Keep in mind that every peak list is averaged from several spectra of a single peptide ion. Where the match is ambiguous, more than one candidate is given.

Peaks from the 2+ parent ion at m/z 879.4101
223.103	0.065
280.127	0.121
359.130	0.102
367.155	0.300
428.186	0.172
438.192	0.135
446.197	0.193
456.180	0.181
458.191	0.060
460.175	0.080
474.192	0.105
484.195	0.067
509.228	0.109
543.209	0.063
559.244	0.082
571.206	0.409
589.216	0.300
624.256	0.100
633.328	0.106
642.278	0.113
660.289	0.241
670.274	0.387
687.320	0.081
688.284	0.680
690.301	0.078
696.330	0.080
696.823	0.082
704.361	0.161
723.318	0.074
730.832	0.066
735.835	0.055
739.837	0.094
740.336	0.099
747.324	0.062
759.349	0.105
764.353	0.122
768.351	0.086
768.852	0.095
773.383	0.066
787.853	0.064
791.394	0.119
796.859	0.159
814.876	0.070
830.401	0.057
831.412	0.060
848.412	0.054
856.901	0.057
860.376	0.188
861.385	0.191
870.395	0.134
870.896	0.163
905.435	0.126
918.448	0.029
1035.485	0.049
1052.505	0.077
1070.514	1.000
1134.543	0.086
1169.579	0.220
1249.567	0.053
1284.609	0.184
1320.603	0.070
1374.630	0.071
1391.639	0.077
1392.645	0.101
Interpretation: ETGWDVPIHVDAASGGF (high)
Elemental formula: C79H112N20O26 | Bond coverage: 15 of 16 | Order not shown by the fragments: P7-I8
Marked peaks: 223.103 (y2), 280.127 (y3), 359.130 (internal-GWD), 367.155 (y4), 438.192 (y5), 446.197 (a4), 456.180 (b4-H2O), 458.191 (internal-GWDV), 460.175 (internal-TGWD), 474.192 (b4), 509.228 (y6), 571.206 (b5-H2O), 589.216 (b5), 624.256 (y7), 633.328 (internal-PIHVDA), 660.289 (a6), 670.274 (b6-H2O), 687.320 (b13-H2O++), 688.284 (b6), 696.330 (b13++), 696.823 (b13++ isotope), 723.318 (y8), 730.832 (b14-H2O++), 735.835 (y14++), 739.837 (b14++), 740.336 (b14++ isotope), 759.349 (b15-H2O++), 764.353 (y15++), 768.351 (b15++), 768.852 (b15++ isotope), 787.853 (b16-H2O++), 796.859 (b16++), 814.876 (y16++), 860.376 (y9), 861.385 (y9 isotope), 870.395 (precursor-H2O++), 870.896 (precursor-H2O++ isotope), 1035.485 (b9), 1052.505 (y11-H2O), 1070.514 (y11), 1134.543 (b10), 1169.579 (y12), 1249.567 (b11), 1284.609 (y13), 1320.603 (b12), 1391.639 (b13), 1392.645 (b13 isotope)

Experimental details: Organism(s): Zea mays. Fragmentation method: CID.